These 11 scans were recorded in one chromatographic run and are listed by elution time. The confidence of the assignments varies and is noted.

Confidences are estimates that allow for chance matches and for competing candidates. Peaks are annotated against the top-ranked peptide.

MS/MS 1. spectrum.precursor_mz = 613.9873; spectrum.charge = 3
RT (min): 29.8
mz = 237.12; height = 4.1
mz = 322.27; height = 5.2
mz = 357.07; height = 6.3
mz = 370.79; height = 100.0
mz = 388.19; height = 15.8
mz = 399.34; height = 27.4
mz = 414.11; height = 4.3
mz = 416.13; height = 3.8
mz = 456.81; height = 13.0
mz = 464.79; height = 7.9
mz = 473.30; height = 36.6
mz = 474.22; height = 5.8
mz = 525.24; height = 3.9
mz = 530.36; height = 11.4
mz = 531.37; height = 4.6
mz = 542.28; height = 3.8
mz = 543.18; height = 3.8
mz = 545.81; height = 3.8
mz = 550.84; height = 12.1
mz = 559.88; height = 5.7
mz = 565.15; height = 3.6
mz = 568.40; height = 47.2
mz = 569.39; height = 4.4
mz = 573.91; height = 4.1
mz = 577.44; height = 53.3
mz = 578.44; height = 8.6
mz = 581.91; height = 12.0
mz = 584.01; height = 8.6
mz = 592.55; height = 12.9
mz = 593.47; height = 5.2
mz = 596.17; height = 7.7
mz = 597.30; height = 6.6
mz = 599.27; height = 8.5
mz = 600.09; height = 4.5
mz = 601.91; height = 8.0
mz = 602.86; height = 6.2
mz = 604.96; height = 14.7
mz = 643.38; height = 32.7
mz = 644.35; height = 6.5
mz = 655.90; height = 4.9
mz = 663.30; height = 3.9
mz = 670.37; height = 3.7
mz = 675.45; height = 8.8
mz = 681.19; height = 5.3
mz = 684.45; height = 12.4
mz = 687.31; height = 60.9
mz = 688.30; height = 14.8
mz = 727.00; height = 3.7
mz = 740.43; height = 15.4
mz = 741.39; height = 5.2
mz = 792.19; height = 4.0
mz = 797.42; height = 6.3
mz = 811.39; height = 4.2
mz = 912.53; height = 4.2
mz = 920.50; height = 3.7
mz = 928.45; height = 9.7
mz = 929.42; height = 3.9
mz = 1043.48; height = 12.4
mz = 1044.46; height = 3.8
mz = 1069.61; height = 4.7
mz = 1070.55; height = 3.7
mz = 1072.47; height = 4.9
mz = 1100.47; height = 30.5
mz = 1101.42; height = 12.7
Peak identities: 237.12 (y2^2); 322.27 (y4^2); 370.79 (y5^2); 388.19 (b2); 399.34 (y6^2); 456.81 (y7^2); 464.79 (b8^2); 473.30 (y2); 474.22 (y2 13C); 530.36 (y3); 531.37 (y3 13C); 550.84 (b10^2); 568.40 (y10-H2O^2); 577.44 (y10^2); 599.27 (b11^2); 643.38 (y4); 644.35 (y4 13C); 655.90 (b12^2); 670.37 (y12^2); 675.45 (b13-H2O^2); 684.45 (b13^2); 687.31 (b5); 688.30 (b5 13C); 727.00 (y13^2); 740.43 (y5); 741.39 (y5 13C); 797.42 (y6); 912.53 (y7); 928.45 (b8); 929.42 (b8 13C); 1043.48 (b9); 1044.46 (b9 13C); 1100.47 (b10); 1101.42 (b10 13C)
Candidates:
  (tmt)-GTP(ox)GEP(ox)GADGPP(ox)GPK(tmt), leaning

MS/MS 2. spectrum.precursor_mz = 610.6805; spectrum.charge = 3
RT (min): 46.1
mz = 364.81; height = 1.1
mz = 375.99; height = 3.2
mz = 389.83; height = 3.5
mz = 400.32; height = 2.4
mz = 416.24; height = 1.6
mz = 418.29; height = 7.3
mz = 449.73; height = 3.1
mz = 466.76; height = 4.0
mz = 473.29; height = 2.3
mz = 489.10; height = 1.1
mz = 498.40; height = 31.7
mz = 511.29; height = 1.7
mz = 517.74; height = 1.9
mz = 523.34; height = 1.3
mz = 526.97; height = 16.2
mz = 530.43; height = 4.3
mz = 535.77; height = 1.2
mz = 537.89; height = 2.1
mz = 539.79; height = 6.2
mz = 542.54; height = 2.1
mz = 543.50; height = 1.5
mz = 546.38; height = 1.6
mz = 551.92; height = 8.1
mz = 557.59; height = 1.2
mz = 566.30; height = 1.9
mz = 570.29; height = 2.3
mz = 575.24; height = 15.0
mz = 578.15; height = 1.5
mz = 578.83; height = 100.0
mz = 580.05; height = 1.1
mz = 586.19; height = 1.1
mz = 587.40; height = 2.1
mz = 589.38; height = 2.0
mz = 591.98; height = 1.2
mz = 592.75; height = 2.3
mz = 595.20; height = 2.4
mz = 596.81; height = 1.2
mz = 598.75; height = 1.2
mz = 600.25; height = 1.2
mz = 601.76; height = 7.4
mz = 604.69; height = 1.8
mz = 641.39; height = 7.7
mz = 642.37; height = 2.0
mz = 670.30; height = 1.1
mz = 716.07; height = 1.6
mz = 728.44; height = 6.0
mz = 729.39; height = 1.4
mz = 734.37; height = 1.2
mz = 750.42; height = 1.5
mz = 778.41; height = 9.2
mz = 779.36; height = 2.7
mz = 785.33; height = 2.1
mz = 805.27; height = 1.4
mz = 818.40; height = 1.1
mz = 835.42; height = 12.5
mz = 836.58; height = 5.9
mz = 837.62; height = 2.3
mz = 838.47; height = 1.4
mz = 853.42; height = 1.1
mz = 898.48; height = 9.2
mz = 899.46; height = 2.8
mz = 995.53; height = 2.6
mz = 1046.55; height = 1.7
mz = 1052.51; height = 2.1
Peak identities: 389.83 (b6^2); 400.32 (b2); 418.29 (b7^2); 449.73 (y7^2); 466.76 (b8^2); 473.29 (y2); 498.40 (y8^2); 526.97 (y9^2); 530.43 (y3); 551.92 (b10^2); 570.29 (b4); 595.20 (y10^2); 641.39 (b5); 642.37 (b5 13C); 728.44 (y5); 729.39 (y5 13C); 778.41 (b6); 779.36 (b6 13C); 785.33 (y6); 835.42 (b7); 836.58 (b7 13C); 898.48 (y7); 899.46 (y7 13C); 995.53 (y8); 1052.51 (y9)
Candidates:
  (tmt)-GLP(ox)GAHGPP(ox)GPTGPK(tmt), leaning

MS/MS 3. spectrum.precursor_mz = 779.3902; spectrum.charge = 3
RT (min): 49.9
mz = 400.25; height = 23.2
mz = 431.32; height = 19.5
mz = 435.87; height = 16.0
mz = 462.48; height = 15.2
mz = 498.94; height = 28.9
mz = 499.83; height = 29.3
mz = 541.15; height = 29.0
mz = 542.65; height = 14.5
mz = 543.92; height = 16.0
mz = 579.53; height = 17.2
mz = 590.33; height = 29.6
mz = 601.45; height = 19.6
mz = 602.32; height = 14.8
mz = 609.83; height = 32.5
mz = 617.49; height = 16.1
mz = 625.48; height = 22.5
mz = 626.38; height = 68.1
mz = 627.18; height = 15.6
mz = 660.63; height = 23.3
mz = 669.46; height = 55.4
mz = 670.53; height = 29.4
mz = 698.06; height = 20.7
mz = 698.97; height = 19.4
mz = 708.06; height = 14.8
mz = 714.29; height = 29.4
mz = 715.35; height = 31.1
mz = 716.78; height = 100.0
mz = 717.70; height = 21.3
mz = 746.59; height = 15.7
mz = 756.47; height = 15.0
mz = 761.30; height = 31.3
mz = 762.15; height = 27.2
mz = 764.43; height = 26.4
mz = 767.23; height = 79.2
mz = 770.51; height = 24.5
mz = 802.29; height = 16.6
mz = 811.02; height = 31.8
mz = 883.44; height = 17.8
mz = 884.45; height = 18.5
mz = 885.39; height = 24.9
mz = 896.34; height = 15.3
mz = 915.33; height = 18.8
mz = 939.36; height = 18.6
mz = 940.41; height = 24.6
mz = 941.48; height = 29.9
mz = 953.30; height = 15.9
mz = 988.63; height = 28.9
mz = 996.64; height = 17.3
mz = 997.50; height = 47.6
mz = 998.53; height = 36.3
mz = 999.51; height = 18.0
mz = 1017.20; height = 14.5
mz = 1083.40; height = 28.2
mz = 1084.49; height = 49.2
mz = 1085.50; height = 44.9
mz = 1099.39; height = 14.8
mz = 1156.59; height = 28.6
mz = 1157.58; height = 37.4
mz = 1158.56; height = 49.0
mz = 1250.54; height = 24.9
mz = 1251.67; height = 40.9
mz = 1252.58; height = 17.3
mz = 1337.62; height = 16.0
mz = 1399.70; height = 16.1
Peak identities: nothing assigned
Candidates: no confident match

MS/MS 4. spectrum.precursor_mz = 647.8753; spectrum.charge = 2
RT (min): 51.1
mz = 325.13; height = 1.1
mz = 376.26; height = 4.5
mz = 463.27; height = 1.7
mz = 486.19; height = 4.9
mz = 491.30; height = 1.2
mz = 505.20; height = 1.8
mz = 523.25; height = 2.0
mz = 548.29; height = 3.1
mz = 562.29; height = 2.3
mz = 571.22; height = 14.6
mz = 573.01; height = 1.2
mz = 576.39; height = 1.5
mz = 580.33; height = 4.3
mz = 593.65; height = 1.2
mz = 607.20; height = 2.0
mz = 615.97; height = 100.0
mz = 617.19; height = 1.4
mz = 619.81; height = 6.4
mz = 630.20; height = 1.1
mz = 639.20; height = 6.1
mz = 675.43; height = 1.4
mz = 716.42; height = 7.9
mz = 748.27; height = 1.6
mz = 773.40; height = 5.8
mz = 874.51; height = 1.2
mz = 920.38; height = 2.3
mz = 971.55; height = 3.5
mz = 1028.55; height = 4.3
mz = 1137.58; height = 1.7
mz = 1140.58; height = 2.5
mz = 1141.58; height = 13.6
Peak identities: 376.26 (y1); 576.39 (y3)
Candidates:
  (tmt)-NM(ox)EVISK(tmt), leaning

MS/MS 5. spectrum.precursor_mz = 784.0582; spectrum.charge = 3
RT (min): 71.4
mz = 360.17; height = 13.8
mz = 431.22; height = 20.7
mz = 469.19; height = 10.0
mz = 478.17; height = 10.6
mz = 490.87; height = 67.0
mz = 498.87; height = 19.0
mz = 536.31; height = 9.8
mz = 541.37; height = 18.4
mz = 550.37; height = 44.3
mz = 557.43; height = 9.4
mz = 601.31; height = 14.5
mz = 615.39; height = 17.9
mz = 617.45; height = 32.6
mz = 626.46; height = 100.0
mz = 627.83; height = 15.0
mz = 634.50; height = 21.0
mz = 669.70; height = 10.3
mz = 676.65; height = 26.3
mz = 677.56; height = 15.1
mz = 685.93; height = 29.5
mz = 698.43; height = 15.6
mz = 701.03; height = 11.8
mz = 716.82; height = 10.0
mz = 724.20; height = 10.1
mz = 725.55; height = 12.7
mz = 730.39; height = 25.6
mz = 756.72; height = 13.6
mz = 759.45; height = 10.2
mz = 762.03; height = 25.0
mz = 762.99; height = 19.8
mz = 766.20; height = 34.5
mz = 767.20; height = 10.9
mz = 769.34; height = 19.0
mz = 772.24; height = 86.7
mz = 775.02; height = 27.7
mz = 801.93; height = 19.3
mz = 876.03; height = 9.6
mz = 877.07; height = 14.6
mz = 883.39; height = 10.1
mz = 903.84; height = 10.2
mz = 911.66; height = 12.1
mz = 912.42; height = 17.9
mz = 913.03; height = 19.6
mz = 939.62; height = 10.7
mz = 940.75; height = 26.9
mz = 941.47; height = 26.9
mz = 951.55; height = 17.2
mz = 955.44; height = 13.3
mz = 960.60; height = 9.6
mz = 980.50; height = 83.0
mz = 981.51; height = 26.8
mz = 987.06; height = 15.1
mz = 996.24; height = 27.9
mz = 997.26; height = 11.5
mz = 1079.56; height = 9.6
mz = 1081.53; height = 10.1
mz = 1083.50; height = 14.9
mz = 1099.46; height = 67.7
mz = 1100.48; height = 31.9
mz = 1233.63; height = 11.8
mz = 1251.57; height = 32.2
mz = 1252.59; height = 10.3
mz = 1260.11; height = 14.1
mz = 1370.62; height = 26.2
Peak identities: 360.17 (y3); 431.22 (y4); 490.87 (y10^2); 550.37 (b11^2); 601.31 (y6); 615.39 (b5); 617.45 (y13-H2O^2); 626.46 (y13^2); 669.70 (y14^2); 685.93 (b14^2); 698.43 (y15^2); 730.39 (b6); 769.34 (b7-H2O); 883.39 (y9); 903.84 (y20^2 or b19^2); 951.55 (b20-H2O^2); 955.44 (b9); 960.60 (b20^2); 980.50 (y10); 981.51 (y10 13C); 987.06 (b21-H2O^2); 996.24 (b21^2); 1079.56 (b23-H2O^2); 1081.53 (y11); 1099.46 (b11); 1100.48 (b11 13C); 1233.63 (y13-H2O); 1251.57 (y13); 1252.59 (y13 13C); 1370.62 (b14)
Candidates:
  (tmt)-GSP(ox)GADGPAGSP(ox)GTPGPQGIAGQR, leaning

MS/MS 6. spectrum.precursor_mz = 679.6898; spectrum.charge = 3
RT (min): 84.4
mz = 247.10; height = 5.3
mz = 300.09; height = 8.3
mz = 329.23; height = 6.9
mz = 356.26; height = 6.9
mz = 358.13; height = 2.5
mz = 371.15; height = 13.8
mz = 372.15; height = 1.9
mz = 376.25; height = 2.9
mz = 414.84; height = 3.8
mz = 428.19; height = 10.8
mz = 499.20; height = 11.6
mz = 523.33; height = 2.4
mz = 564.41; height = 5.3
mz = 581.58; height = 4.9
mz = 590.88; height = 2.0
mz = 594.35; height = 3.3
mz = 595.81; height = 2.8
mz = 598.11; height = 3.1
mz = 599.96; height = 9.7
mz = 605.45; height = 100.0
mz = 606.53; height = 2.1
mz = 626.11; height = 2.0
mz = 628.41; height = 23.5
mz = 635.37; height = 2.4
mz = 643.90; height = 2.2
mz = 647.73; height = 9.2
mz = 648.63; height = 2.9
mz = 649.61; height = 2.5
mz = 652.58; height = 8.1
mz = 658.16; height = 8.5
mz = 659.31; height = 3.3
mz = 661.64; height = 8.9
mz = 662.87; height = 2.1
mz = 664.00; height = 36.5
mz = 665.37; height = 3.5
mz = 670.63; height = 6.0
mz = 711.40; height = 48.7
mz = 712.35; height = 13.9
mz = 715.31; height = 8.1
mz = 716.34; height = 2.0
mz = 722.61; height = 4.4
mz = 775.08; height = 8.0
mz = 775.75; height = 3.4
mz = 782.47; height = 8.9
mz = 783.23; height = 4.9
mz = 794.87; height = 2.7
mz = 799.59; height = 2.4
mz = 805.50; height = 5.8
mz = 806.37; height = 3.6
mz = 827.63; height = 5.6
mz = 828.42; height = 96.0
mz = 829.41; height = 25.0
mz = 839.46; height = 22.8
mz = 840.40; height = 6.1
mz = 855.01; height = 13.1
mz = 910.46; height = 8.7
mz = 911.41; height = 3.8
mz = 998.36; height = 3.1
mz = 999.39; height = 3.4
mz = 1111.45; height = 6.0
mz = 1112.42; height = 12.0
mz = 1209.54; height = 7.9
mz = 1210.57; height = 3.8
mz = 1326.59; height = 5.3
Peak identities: 329.23 (y3); 356.26 (y7^2); 358.13 (b1); 428.19 (y4); 523.33 (y5-H2O); 564.41 (b9^2); 599.96 (b10^2); 605.45 (y13^2); 628.41 (b11^2); 658.16 (b4); 659.31 (b4 13C); 661.64 (y14^2); 664.00 (b12^2); 711.40 (y7); 712.35 (y7 13C); 715.31 (b5); 716.34 (b5 13C); 782.47 (y8); 805.50 (b15^2); 828.42 (b6); 829.41 (b6 13C); 839.46 (y9); 855.01 (b16^2); 910.46 (y10); 911.41 (y10 13C); 998.36 (b8); 1209.54 (y13); 1210.57 (y13 13C); 1326.59 (b12)
Candidates:
  (tmt)-QGDQGIP(ox)GEAGAP(ox)GLVGPR, leaning

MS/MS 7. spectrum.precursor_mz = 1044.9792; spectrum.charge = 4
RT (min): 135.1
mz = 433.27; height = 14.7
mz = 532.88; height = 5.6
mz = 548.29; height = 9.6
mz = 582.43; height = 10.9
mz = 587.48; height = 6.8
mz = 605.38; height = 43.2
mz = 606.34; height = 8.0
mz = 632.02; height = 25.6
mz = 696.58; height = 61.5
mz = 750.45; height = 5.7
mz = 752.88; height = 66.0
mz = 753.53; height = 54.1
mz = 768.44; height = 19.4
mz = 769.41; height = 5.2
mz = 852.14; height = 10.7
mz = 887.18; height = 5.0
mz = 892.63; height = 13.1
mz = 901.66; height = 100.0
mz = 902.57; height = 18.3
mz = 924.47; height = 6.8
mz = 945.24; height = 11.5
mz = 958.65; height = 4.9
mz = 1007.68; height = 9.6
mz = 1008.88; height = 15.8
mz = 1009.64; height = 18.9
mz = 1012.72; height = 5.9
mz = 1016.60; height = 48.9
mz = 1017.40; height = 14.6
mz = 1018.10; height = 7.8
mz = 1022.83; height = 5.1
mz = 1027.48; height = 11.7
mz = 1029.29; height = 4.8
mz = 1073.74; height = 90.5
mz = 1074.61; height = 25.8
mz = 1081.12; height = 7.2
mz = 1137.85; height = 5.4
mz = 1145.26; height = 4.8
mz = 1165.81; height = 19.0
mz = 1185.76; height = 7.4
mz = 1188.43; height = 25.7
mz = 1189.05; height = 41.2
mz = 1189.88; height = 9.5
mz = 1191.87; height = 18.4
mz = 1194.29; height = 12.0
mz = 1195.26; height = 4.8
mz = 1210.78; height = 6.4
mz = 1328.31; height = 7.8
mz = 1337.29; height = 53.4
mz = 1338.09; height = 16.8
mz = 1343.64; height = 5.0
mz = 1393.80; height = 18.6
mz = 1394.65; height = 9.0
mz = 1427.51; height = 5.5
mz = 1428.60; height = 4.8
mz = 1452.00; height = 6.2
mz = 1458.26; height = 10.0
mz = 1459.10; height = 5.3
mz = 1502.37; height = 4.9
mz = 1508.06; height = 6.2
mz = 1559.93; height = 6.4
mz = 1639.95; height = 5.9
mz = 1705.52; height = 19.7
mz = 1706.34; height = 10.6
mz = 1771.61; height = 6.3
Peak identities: 433.27 (y2); 532.88 (b8^2); 548.29 (y3); 582.43 (b9^2); 587.48 (y4-H2O); 605.38 (y4); 606.34 (y4 13C); 632.02 (b10^2); 696.58 (b11^2); 750.45 (y5-H2O); 752.88 (b12^2); 768.44 (y5); 769.41 (y5 13C); 852.14 (b14^2); 901.66 (b15^2); 924.47 (y15^2); 945.24 (b16^2); 1007.68 (y17-H2O^2); 1008.88 (b17^2); 1016.60 (y17^2); 1073.74 (b18^2); 1081.12 (y18^2); 1145.26 (y19^2); 1165.81 (b20^2); 1188.43 (y20^2); 1194.29 (b21^2); 1328.31 (y23-H2O^2); 1337.29 (y23^2); 1343.64 (b24^2); 1393.80 (y24^2); 1452.00 (b26^2); 1458.26 (y25^2); 1502.37 (b27^2); 1508.06 (y26^2); 1559.93 (b28^2); 1639.95 (b29^2); 1705.52 (b30^2)
Candidates:
  (tmt)-RC(cam)SETGGSVVELPTVSQEPSGPSDSETDC(cam)MYGN(deam)GK(tmt), confident
Precursor error: -2.3 ppm

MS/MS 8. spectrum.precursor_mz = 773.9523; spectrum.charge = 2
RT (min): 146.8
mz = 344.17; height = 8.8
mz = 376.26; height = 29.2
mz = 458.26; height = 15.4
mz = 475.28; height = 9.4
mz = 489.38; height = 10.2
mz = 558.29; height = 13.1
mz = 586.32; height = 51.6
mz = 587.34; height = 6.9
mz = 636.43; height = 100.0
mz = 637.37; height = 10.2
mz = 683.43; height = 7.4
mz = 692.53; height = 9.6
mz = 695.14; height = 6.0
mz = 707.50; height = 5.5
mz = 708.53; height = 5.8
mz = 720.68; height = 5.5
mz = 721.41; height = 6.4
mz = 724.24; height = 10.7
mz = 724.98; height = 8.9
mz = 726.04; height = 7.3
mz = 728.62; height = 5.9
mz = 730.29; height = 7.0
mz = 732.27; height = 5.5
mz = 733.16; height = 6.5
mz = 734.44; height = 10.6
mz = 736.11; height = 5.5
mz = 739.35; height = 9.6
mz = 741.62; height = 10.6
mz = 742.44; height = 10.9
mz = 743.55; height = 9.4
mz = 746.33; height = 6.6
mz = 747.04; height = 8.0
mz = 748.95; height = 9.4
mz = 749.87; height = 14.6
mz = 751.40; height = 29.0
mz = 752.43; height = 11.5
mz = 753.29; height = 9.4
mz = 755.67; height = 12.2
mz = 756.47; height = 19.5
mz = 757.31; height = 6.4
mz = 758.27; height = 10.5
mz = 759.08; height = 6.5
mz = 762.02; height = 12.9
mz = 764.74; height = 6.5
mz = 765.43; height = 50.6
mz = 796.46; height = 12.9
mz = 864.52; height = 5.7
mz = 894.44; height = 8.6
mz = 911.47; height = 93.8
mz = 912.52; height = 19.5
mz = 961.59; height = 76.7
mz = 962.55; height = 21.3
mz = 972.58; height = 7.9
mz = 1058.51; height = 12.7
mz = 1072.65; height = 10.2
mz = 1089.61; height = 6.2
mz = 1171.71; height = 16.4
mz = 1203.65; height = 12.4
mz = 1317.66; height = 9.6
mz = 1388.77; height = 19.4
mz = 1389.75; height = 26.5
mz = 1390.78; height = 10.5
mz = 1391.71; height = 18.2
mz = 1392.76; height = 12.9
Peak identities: 344.17 (b1); 376.26 (y1); 458.26 (b2); 489.38 (y2); 558.29 (a3); 586.32 (b3); 587.34 (b3 13C); 636.43 (y3); 637.37 (y3 13C); 683.43 (b4); 734.44 (y4-NH3); 751.40 (y4); 752.43 (y4 13C); 765.43 (parent-H2O^2); 796.46 (b5); 864.52 (y5); 894.44 (b6-NH3); 911.47 (b6); 912.52 (b6 13C); 961.59 (y6); 962.55 (y6 13C); 1058.51 (b7); 1072.65 (y7-NH3); 1089.61 (y7); 1171.71 (b8); 1203.65 (y8)
Candidates:
  (tmt)-NNQPIDFLK(tmt), confident
Precursor error: -1.3 ppm

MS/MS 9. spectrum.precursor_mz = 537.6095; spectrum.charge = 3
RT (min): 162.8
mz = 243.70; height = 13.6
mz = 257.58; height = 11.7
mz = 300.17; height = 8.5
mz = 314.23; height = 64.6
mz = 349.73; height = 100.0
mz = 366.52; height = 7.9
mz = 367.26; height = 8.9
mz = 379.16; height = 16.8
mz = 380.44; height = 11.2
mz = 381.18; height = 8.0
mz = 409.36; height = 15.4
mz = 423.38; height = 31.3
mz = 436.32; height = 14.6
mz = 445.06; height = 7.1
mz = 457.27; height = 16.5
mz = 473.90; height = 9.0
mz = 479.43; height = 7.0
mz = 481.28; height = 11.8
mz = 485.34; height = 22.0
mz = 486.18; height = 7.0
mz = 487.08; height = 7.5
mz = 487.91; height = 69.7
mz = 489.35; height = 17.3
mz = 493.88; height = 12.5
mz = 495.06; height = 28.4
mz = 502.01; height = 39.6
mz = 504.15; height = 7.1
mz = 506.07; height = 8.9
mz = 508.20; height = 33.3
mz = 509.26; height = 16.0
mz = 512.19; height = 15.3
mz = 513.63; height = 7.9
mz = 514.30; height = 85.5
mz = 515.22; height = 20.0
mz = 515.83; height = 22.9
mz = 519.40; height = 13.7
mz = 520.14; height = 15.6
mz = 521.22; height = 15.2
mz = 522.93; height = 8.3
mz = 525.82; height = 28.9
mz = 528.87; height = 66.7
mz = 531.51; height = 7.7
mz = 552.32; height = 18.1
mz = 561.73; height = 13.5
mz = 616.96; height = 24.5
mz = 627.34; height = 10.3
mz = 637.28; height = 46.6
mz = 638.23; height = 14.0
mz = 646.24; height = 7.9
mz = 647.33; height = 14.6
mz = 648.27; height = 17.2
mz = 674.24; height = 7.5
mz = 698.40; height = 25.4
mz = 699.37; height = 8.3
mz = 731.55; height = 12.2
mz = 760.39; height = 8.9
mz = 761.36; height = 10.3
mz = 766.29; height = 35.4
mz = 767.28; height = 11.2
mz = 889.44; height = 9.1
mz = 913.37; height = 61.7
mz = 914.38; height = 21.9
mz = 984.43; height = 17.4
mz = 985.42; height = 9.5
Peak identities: 257.58 (b2^2); 314.23 (b3^2); 349.73 (b4^2); 379.16 (y3); 423.38 (b5^2); 457.27 (y7^2); 487.91 (b6^2); 508.20 (y4); 514.30 (b2); 515.22 (b2 13C); 531.51 (parent-H2O^3); 552.32 (b7^2); 616.96 (b8^2); 627.34 (b3); 637.28 (y5); 638.23 (y5 13C); 698.40 (b4); 699.37 (b4 13C); 766.29 (y6); 767.28 (y6 13C); 913.37 (y7); 914.38 (y7 13C); 984.43 (y8); 985.42 (y8 13C)
Candidates:
  (tmt)-FHLAFEEEFGR, confident
Precursor error: -1.6 ppm

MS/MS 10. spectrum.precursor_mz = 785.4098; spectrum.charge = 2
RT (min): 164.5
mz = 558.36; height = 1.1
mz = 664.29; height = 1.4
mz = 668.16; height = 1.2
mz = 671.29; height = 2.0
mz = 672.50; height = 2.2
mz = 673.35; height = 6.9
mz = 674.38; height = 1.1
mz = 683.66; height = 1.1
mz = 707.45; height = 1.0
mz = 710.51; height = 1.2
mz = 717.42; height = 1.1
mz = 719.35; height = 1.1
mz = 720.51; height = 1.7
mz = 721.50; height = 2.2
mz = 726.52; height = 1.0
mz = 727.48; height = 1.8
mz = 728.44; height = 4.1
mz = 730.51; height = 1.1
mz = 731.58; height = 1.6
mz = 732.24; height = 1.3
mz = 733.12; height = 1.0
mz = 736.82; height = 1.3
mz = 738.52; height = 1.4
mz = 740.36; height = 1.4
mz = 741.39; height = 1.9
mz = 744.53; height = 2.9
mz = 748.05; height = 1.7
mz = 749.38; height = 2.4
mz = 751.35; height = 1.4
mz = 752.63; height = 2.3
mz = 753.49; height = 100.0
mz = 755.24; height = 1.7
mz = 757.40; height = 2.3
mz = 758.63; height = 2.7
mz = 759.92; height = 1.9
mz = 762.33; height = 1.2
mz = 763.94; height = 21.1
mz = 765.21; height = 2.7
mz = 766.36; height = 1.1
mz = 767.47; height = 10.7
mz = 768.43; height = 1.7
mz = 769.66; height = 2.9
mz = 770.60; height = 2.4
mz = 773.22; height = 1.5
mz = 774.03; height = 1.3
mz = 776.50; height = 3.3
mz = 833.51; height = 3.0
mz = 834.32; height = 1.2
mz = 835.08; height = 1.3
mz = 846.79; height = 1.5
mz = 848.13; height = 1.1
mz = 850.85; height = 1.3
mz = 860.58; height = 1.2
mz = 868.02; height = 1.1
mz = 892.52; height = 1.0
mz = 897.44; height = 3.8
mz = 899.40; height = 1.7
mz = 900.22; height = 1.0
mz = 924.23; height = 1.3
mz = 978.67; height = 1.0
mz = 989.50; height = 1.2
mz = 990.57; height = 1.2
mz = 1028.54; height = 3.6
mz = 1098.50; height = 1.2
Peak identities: 673.35 (b5); 674.38 (b5 13C); 767.47 (y6-NH3); 776.50 (parent-H2O^2); 897.44 (y7); 1028.54 (b8)
Candidates:
  (tmt)-SAGLDLLEM(ox)YGR, doubtful

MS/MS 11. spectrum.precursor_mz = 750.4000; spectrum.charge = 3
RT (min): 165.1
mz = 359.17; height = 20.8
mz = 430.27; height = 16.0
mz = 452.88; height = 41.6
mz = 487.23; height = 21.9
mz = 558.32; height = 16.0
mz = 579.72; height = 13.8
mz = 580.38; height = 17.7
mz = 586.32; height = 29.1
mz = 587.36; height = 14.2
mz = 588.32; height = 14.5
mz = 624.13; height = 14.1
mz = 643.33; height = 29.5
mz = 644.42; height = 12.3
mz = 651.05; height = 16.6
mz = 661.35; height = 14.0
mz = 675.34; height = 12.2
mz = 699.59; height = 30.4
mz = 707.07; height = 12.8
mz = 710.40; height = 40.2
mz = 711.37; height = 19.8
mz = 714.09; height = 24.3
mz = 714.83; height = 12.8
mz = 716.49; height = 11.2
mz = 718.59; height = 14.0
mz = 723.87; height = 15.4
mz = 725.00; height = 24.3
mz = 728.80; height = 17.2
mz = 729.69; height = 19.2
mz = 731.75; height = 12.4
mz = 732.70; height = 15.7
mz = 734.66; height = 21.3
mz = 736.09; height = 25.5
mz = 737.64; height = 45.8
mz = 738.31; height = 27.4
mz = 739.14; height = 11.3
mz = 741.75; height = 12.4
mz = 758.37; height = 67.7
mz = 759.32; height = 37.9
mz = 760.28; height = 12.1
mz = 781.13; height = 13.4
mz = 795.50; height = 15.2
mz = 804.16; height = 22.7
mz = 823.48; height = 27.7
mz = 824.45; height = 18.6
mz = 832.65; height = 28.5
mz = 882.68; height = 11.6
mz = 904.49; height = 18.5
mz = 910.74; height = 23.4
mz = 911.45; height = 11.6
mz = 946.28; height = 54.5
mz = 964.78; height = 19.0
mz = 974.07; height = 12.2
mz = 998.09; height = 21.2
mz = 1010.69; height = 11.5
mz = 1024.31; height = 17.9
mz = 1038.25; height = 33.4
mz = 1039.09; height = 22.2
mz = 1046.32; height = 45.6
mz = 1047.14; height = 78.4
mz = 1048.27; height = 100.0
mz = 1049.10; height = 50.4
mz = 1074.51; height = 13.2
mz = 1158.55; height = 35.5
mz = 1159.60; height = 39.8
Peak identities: 359.17 (b1); 430.27 (b2); 487.23 (b3); 558.32 (a4); 586.32 (b4 or b11^2); 588.32 (y10^2 or y17^3); 624.13 (y11^2); 643.33 (b5); 644.42 (b5 13C); 710.40 (y6); 711.37 (y6 13C); 714.09 (b13^2); 758.37 (b6); 759.32 (b6 13C); 804.16 (y15^2); 823.48 (y7); 824.45 (y7 13C); 832.65 (y16^2); 910.74 (y18^2); 946.28 (y19^2); 964.78 (b18^2); 1038.25 (b19^2); 1074.51 (b10)
Candidates:
  (tmt)-EAGVGN(deam)GTSAPVRLPFSGFR, fairly confident
Precursor error: -1.0 ppm

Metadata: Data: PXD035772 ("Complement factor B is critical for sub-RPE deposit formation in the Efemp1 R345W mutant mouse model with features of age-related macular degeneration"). The sample was obtained from Mus musculus. Proteins were proteolysed with trypsin. MS2 spectra: CID, acquired on Orbitrap Fusion Lumos. Fragments were measured at unit resolution, so match them within 0.5 m/z.